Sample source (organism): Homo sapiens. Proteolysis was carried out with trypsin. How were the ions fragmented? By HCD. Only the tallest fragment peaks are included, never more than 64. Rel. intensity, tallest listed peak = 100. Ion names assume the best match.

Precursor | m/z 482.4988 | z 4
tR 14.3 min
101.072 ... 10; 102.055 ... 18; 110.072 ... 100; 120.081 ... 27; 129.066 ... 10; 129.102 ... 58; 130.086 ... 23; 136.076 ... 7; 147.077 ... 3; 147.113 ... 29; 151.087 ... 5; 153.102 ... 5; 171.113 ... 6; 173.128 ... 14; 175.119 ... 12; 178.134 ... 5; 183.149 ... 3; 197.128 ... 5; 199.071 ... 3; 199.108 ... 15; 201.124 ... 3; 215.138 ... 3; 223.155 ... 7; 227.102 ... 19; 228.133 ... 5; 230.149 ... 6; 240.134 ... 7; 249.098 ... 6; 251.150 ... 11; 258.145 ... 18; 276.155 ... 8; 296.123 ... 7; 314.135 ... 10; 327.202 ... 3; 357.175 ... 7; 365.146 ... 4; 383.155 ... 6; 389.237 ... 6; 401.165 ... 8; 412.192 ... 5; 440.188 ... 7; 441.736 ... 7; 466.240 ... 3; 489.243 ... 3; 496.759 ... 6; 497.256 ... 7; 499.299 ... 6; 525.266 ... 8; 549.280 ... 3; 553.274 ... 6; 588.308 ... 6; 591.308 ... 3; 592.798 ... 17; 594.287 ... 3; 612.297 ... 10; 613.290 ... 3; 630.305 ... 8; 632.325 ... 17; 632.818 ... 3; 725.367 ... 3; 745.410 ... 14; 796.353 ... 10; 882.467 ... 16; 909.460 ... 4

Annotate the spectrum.
| m/z | ion |
|---|---|
| 147.113 | y1 |
| 276.155 | y2 |
| 389.237 | y3 |
| 632.325 | y5 |
| 745.410 | y6 |
| 882.467 | y7 |
| 441.736 | y7++ |
| 549.280 | y9++ |
| 592.798 | y10++ |
| 230.149 | b2 |
| 327.202 | b3 |
| 630.305 | b6 |
| 594.287 | b16+++ |
| 129.102 | y1-H2O |
| 130.086 | y1-NH3 |
| 258.145 | y2-H2O |
| 496.759 | y8-H2O++ |
| 497.256 | y8-NH3++ |
| 525.266 | b5-H2O |
| 612.297 | b6-H2O |
| 613.290 | b6-NH3 |
| 171.113 | internal-TP-CO |
| 173.128 | internal-SL-CO |
| 199.108 | internal-TP |
| 201.124 | internal-SL |
| 223.155 | internal-HL-CO |
| 227.102 | internal-PE |
| 228.133 | internal-LN |
| 251.150 | internal-HL |
| 296.123 | internal-PES-H2O |
| 314.135 | internal-PES |
| 357.175 | internal-LNE |
| 401.165 | internal-PESS |
| 440.188 | internal-SSQH |
| 466.240 | internal-SQHL |
| 101.072 | immonium Q |
| 102.055 | immonium E |
| 110.072 | immonium H |

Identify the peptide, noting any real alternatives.
1. KTPESSLSSQHLNELEK [0.99]

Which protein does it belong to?
Rho GTPase-activating protein 31 (ARHGAP31, Q2M1Z3), residues 588 to 604.

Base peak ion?
The peak at m/z 110.072 is assigned to immonium H, which represents the immonium ion of histidine.

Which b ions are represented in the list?
b2, b3, b6 and b16.

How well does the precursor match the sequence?
Expected m/z 482.4996; deviation -1.7 ppm.